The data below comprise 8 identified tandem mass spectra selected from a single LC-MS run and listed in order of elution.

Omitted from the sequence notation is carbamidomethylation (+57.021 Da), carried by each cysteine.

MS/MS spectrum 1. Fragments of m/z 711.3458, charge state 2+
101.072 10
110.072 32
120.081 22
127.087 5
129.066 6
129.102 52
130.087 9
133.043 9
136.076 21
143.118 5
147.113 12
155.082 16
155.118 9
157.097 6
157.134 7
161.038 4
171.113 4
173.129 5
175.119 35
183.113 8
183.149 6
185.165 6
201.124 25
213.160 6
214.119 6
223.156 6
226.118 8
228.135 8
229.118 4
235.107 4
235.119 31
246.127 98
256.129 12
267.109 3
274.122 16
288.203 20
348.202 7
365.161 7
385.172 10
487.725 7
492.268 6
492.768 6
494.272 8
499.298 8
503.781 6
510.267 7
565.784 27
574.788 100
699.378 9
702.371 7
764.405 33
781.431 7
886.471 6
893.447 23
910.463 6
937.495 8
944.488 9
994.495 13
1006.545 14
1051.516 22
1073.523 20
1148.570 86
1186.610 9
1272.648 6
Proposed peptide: CLPGTEGGGVFTAR
Estimated probability: 99%
PTMs: only the fixed ones
Molecular formula: C60H96N18O20S
Protein's organism: Homo sapiens
Neutral mass: 1420.677 Da
Marked peaks:
101.072 10 none
110.072 32 none
120.081 22 immonium F
127.087 5 internal PG-CO
129.066 6 none
129.102 52 internal GV-CO
130.087 9 none
133.043 9 a1
136.076 21 none
143.118 5 none
147.113 12 none
155.082 16 internal PG
155.118 9 none
157.097 6 internal GV
157.134 7 none
161.038 4 none
171.113 4 none
173.129 5 none
175.119 35 y1
183.113 8 none
183.149 6 none
185.165 6 none
201.124 25 none
213.160 6 none
214.119 6 internal GGV
223.156 6 none
226.118 8 none
228.135 8 none
229.118 4 none
235.107 4 none
235.119 31 none
246.127 98 a2
256.129 12 internal PGT
267.109 3 none
274.122 16 b2
288.203 20 none
348.202 7 none
365.161 7 none
385.172 10 internal PGTE
487.725 7 none
492.268 6 none
492.768 6 none
494.272 8 y4
499.298 8 none
503.781 6 none
510.267 7 none
565.784 27 y12-H2O^2+
574.788 100 y12^2+
699.378 9 none
702.371 7 none
764.405 33 y8
781.431 7 none
886.471 6 none
893.447 23 y9
910.463 6 none
937.495 8 none
944.488 9 none
994.495 13 y10
1006.545 14 none
1051.516 22 y11
1073.523 20 none
1148.570 86 y12
1186.610 9 none
1272.648 6 none

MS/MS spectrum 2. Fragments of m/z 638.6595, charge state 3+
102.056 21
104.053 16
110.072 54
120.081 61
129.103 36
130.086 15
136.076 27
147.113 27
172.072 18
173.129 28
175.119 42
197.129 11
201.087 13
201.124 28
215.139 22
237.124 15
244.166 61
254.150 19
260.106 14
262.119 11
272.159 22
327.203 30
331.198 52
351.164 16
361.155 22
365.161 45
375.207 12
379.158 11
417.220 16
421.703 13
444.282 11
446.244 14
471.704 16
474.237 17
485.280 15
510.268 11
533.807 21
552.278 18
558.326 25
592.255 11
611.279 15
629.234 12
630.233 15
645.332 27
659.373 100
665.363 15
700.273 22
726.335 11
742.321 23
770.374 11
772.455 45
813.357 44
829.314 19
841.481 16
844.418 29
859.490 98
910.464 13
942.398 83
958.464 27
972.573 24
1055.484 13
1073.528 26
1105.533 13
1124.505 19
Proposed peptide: ISGHSEMAELSLTNISPK
Estimated probability: 99%
PTMs: none
Molecular formula: C81H136N22O29S
Protein's organism: Homo sapiens
Neutral mass: 1912.957 Da
Marked peaks:
102.056 21 immonium E
104.053 16 immonium M
110.072 54 immonium H
120.081 61 none
129.103 36 y1-H2O
130.086 15 y1-NH3
136.076 27 none
147.113 27 y1
172.072 18 none
173.129 28 a2
175.119 42 none
197.129 11 internal LT-H2O
201.087 13 internal AE
201.124 28 b2
215.139 22 internal LT
237.124 15 none
244.166 61 y2
254.150 19 none
260.106 14 none
262.119 11 none
272.159 22 none
327.203 30 none
331.198 52 y3
351.164 16 none
361.155 22 none
365.161 45 none
375.207 12 none
379.158 11 none
417.220 16 none
421.703 13 none
444.282 11 y4
446.244 14 none
471.704 16 b9^2+
474.237 17 none
485.280 15 none
510.268 11 none
533.807 21 none
552.278 18 none
558.326 25 y5
592.255 11 none
611.279 15 b6
629.234 12 none
630.233 15 none
645.332 27 none
659.373 100 y6
665.363 15 none
700.273 22 none
726.335 11 none
742.321 23 b7
770.374 11 none
772.455 45 y7
813.357 44 b8
829.314 19 none
841.481 16 y8-H2O
844.418 29 none
859.490 98 y8
910.464 13 none
942.398 83 b9
958.464 27 none
972.573 24 y9
1055.484 13 b10
1073.528 26 none
1105.533 13 none
1124.505 19 b11-H2O

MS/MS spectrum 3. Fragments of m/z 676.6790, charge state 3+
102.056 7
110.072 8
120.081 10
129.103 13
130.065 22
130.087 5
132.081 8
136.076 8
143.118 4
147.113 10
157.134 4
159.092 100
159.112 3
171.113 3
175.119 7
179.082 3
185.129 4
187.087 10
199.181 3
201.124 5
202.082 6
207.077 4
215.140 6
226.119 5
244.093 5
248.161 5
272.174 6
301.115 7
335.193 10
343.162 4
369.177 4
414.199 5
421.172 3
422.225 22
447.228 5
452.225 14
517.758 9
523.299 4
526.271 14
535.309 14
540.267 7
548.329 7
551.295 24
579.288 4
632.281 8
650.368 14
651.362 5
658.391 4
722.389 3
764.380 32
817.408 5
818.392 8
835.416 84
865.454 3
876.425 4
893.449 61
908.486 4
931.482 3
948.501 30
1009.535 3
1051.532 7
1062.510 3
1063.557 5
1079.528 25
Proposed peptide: SNIHVVNEWIANDISSTK at M+1
Estimated probability: 90%
PTMs: none
Molecular formula: C88H139N25O30
Protein's organism: Homo sapiens
Neutral mass: 2027.015 Da (M+1 peak)
Marked peaks:
102.056 7 immonium E
110.072 8 immonium H
120.081 10 none
129.103 13 y1-H2O
130.065 22 none
130.087 5 y1-NH3
132.081 8 none
136.076 8 none
143.118 4 none
147.113 10 y1
157.134 4 internal IA-CO
159.092 100 none
159.112 3 none
171.113 3 none
175.119 7 none
179.082 3 none
185.129 4 internal IA
187.087 10 none
199.181 3 none
201.124 5 internal IS
202.082 6 b2
207.077 4 none
215.140 6 none
226.119 5 none
244.093 5 internal NE
248.161 5 y2
272.174 6 none
301.115 7 internal AND
335.193 10 y3
343.162 4 internal VNE
369.177 4 none
414.199 5 internal IAND
421.172 3 none
422.225 22 y4
447.228 5 b8^2+
452.225 14 b4
517.758 9 none
523.299 4 a5
526.271 14 none
535.309 14 y5
540.267 7 b9^2+
548.329 7 none
551.295 24 b5
579.288 4 none
632.281 8 none
650.368 14 b6
651.362 5 none
658.391 4 none
722.389 3 none
764.380 32 y7
817.408 5 y8-H2O
818.392 8 y8-NH3
835.416 84 y8
865.454 3 a8
876.425 4 b8-NH3
893.449 61 b8
908.486 4 none
931.482 3 y9-NH3
948.501 30 y9
1009.535 3 none
1051.532 7 a9
1062.510 3 b9-NH3
1063.557 5 none
1079.528 25 b9

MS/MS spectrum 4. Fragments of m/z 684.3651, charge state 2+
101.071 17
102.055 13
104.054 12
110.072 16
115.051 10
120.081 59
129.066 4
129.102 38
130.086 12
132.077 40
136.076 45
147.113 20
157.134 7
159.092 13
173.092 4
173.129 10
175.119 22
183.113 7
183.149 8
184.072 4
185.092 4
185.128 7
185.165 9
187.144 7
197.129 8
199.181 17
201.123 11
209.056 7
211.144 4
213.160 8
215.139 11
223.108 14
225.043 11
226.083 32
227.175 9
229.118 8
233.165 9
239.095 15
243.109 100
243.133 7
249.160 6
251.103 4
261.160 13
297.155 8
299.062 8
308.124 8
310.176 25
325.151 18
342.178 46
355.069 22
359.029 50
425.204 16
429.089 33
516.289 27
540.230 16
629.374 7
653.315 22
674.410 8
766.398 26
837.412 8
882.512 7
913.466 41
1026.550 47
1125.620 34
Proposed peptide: NQVLFLLDDYK
Estimated probability: 99%
PTMs: none
Molecular formula: C64H98N14O19
Protein's organism: Homo sapiens
Neutral mass: 1366.716 Da
Marked peaks:
101.071 17 immonium Q
102.055 13 none
104.054 12 none
110.072 16 none
115.051 10 none
120.081 59 immonium F
129.066 4 none
129.102 38 y1-H2O
130.086 12 y1-NH3
132.077 40 none
136.076 45 immonium Y
147.113 20 y1
157.134 7 none
159.092 13 none
173.092 4 none
173.129 10 none
175.119 22 none
183.113 7 none
183.149 8 none
184.072 4 none
185.092 4 none
185.128 7 none
185.165 9 internal VL-CO
187.144 7 none
197.129 8 none
199.181 17 internal LL-CO
201.123 11 internal LD-CO
209.056 7 none
211.144 4 none
213.160 8 internal VL
215.139 11 none
223.108 14 none
225.043 11 none
226.083 32 b2-NH3
227.175 9 internal LL
229.118 8 internal LD
233.165 9 internal LF-CO
239.095 15 none
243.109 100 b2
243.133 7 none
249.160 6 none
251.103 4 none
261.160 13 internal LF
297.155 8 none
299.062 8 none
308.124 8 none
310.176 25 y2
325.151 18 b3-NH3
342.178 46 b3
355.069 22 none
359.029 50 none
425.204 16 y3
429.089 33 none
516.289 27 none
540.230 16 y4
629.374 7 none
653.315 22 y5
674.410 8 none
766.398 26 y6
837.412 8 none
882.512 7 none
913.466 41 y7
1026.550 47 y8
1125.620 34 y9

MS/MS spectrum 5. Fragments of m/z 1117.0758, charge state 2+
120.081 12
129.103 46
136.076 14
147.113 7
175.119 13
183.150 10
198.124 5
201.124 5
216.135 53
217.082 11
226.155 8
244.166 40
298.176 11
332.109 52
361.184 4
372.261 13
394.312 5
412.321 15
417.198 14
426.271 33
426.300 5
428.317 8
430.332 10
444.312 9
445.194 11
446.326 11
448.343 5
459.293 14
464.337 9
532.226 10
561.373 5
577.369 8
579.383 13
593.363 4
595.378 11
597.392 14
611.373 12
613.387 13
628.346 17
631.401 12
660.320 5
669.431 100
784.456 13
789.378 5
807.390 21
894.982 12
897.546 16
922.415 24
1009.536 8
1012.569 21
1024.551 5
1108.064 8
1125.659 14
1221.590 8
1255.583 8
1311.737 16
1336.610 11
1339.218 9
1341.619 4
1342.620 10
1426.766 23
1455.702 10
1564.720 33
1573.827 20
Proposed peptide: SEDISKFDWLDLDPLSKPK
Estimated probability: 99%
PTMs: none
Molecular formula: C102H157N23O33
Protein's organism: Homo sapiens
Neutral mass: 2232.137 Da
Marked peaks:
120.081 12 immonium F
129.103 46 y1-H2O
136.076 14 none
147.113 7 y1
175.119 13 none
183.150 10 none
198.124 5 internal SK-H2O
201.124 5 internal IS
216.135 53 internal SK
217.082 11 b2
226.155 8 y2-H2O
244.166 40 y2
298.176 11 internal PLS
332.109 52 b3
361.184 4 none
372.261 13 y3
394.312 5 none
412.321 15 none
417.198 14 a4
426.271 33 internal PLSK
426.300 5 none
428.317 8 none
430.332 10 none
444.312 9 none
445.194 11 b4
446.326 11 none
448.343 5 none
459.293 14 y4
464.337 9 none
532.226 10 b5
561.373 5 none
577.369 8 none
579.383 13 none
593.363 4 none
595.378 11 none
597.392 14 none
611.373 12 none
613.387 13 none
628.346 17 none
631.401 12 none
660.320 5 b6
669.431 100 y6
784.456 13 y7
789.378 5 b7-H2O
807.390 21 b7
894.982 12 y15^2+
897.546 16 y8
922.415 24 b8
1009.536 8 none
1012.569 21 y9
1024.551 5 none
1108.064 8 precursor-H2O^2+
1125.659 14 y10
1221.590 8 b10
1255.583 8 none
1311.737 16 y11
1336.610 11 b11
1339.218 9 none
1341.619 4 none
1342.620 10 none
1426.766 23 y12
1455.702 10 none
1564.720 33 b13
1573.827 20 y13

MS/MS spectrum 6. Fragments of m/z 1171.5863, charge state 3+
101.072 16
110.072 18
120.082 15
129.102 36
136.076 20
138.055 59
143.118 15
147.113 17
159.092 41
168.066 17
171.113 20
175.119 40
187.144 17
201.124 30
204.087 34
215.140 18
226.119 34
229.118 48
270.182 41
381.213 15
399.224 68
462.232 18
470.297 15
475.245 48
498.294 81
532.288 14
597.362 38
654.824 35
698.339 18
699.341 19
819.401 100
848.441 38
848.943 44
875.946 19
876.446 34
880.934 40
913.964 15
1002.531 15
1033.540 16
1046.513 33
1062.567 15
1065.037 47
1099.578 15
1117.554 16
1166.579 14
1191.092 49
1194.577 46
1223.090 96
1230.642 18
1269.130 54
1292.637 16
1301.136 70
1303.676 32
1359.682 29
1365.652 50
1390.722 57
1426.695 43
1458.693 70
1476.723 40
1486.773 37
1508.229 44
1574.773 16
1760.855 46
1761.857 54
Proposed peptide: GIVEVVWEGVGGSDAEAM[Oxidation]GEIGRVPEVVQTSSPR
Estimated probability: 90%
PTMs: oxidation on M18
Molecular formula: C150H242N42O53S
Protein's organism: Homo sapiens
Neutral mass: 3511.737 Da
Marked peaks:
101.072 16 immonium Q
110.072 18 none
120.082 15 none
129.102 36 none
136.076 20 none
138.055 59 none
143.118 15 a2
147.113 17 none
159.092 41 immonium W
168.066 17 none
171.113 20 b2
175.119 40 y1
187.144 17 none
201.124 30 none
204.087 34 none
215.140 18 none
226.119 34 none
229.118 48 none
270.182 41 b3
381.213 15 b4-H2O
399.224 68 b4
462.232 18 none
470.297 15 a5
475.245 48 none
498.294 81 b5
532.288 14 none
597.362 38 b6
654.824 35 none
698.339 18 none
699.341 19 none
819.401 100 none
848.441 38 none
848.943 44 none
875.946 19 none
876.446 34 none
880.934 40 none
913.964 15 none
1002.531 15 y9
1033.540 16 none
1046.513 33 none
1062.567 15 none
1065.037 47 y20^2+
1099.578 15 y10
1117.554 16 none
1166.579 14 none
1191.092 49 y24-CH4SO^2+
1194.577 46 y23^2+
1223.090 96 y24^2+
1230.642 18 none
1269.130 54 y26-CH4SO^2+
1292.637 16 none
1301.136 70 y26^2+
1303.676 32 none
1359.682 29 none
1365.652 50 y27^2+
1390.722 57 none
1426.695 43 y28-CH4SO^2+
1458.693 70 y28^2+
1476.723 40 none
1486.773 37 none
1508.229 44 y29^2+
1574.773 16 none
1760.855 46 none
1761.857 54 none

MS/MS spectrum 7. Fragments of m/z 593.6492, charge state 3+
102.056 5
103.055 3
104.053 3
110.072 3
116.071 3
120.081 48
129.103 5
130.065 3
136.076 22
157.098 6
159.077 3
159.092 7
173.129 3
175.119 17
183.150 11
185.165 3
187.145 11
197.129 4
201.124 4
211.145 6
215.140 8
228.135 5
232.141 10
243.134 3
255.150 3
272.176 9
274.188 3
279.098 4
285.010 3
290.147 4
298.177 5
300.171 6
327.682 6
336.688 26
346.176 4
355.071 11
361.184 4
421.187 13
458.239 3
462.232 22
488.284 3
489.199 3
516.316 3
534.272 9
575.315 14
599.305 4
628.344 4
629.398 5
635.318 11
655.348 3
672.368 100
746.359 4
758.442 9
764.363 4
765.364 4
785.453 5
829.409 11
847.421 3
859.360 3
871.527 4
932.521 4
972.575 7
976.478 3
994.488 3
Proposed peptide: VGAIEEFTFLPLTEGR
Estimated probability: 99%
PTMs: none
Molecular formula: C82H127N19O25
Protein's organism: Homo sapiens
Neutral mass: 1777.926 Da
Marked peaks:
102.056 5 immonium E
103.055 3 none
104.053 3 none
110.072 3 none
116.071 3 none
120.081 48 immonium F
129.103 5 a2
130.065 3 none
136.076 22 none
157.098 6 b2
159.077 3 none
159.092 7 none
173.129 3 none
175.119 17 y1
183.150 11 internal LP-CO
185.165 3 none
187.145 11 internal LT-CO
197.129 4 internal LT-H2O
201.124 4 none
211.145 6 internal LP
215.140 8 internal LT
228.135 5 b3
232.141 10 y2
243.134 3 internal IE
255.150 3 none
272.176 9 none
274.188 3 none
279.098 4 none
285.010 3 none
290.147 4 none
298.177 5 none
300.171 6 none
327.682 6 y6-H2O^2+
336.688 26 y6^2+
346.176 4 none
355.071 11 none
361.184 4 y3
421.187 13 none
458.239 3 none
462.232 22 y4
488.284 3 none
489.199 3 none
516.316 3 none
534.272 9 none
575.315 14 y5
599.305 4 b6
628.344 4 none
629.398 5 none
635.318 11 none
655.348 3 y11^2+
672.368 100 y6
746.359 4 none
758.442 9 none
764.363 4 none
765.364 4 none
785.453 5 y7
829.409 11 b8-H2O
847.421 3 b8
859.360 3 none
871.527 4 none
932.521 4 y8
972.575 7 none
976.478 3 b9-H2O
994.488 3 b9
Probable co-eluting peptide: WLYSLYDAETLMDR, charge 3, m/z 592.62; its peaks: y2 290.147, b2 300.171, y3 421.187, y4 534.272, y5 635.318, y6 764.363

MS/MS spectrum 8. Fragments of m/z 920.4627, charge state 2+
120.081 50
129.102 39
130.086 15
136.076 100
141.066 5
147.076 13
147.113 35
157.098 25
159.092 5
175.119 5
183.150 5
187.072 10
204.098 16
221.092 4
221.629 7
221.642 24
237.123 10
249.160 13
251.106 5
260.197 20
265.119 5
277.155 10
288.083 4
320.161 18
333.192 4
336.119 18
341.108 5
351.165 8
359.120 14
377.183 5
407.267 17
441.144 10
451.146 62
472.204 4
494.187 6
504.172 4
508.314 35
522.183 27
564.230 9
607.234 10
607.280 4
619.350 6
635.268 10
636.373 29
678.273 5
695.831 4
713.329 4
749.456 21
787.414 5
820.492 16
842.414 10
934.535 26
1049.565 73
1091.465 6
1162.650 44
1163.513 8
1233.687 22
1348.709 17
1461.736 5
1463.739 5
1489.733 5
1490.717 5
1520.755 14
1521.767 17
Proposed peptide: [Carbamyl]-LYGDDALDNALQTFIK
Estimated probability: 99%
PTMs: carbamylation on the N-terminus
Molecular formula: C82H126N20O28
Protein's organism: Homo sapiens
Neutral mass: 1838.911 Da
Marked peaks:
120.081 50 immonium F
129.102 39 a1
130.086 15 y1-NH3
136.076 100 immonium Y
141.066 5 none
147.076 13 none
147.113 35 y1
157.098 25 b1
159.092 5 none
175.119 5 none
183.150 5 none
187.072 10 internal DA
204.098 16 none
221.092 4 internal YG
221.629 7 none
221.642 24 none
237.123 10 none
249.160 13 none
251.106 5 none
260.197 20 y2
265.119 5 none
277.155 10 none
288.083 4 internal GDD
320.161 18 b2
333.192 4 none
336.119 18 internal YGD
341.108 5 none
351.165 8 none
359.120 14 internal GDDA
377.183 5 b3
407.267 17 y3
441.144 10 none
451.146 62 internal YGDD
472.204 4 none
494.187 6 none
504.172 4 none
508.314 35 y4
522.183 27 none
564.230 9 none
607.234 10 b5
607.280 4 none
619.350 6 y5-NH3
635.268 10 none
636.373 29 y5
678.273 5 b6
695.831 4 none
713.329 4 none
749.456 21 y6
787.414 5 none
820.492 16 y7
842.414 10 y15^2+
934.535 26 y8
1049.565 73 y9
1091.465 6 b10
1162.650 44 y10
1163.513 8 none
1233.687 22 y11
1348.709 17 y12
1461.736 5 none
1463.739 5 y13
1489.733 5 none
1490.717 5 none
1520.755 14 y14
1521.767 17 y14 13C

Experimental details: The sample was taken from Homo sapiens. Conditions of this sample: material: kidney tissue; method: LC-MS/MS, Q Exactive HF. The proteins were cleaved with trypsin. Fragmentation by HCD.